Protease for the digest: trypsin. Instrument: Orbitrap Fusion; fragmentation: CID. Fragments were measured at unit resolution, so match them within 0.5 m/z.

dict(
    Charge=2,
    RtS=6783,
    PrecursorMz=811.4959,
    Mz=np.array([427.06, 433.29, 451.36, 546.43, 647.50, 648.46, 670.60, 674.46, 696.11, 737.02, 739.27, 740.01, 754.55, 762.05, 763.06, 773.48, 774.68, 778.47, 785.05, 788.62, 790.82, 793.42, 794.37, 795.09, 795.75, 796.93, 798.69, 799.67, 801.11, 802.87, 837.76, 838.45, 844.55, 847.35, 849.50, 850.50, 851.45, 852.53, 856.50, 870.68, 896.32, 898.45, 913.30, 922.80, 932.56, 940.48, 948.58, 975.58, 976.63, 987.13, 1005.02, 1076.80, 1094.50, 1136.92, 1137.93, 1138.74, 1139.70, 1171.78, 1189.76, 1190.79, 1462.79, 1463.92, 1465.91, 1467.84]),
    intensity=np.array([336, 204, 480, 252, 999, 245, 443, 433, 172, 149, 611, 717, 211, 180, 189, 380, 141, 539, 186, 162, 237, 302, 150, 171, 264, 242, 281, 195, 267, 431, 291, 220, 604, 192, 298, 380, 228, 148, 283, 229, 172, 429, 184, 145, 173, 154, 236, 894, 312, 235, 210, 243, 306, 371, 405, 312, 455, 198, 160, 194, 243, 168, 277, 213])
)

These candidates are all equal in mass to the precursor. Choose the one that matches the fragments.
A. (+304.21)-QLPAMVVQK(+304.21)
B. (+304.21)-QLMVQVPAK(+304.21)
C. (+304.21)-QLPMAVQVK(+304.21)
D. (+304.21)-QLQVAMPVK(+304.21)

It's D: (+304.21)-QLQVAMPVK(+304.21). Matched b and y ions by option: 6 for A, 6 for B, 7 for C and 14 for D.

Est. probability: 0.99
Peak identities:
451.36: y1
647.50: y3
778.47: y4
849.50: y5
948.58: y6
1076.80: y7
1189.76: y8
433.29: b1
546.43: b2
674.46: b3
773.48: b4
844.55: b5
975.58: b6
1171.78: b8
802.87: precursor-H2O²⁺
648.46: y3 13C
774.68: b4 13C
976.63: b6 13C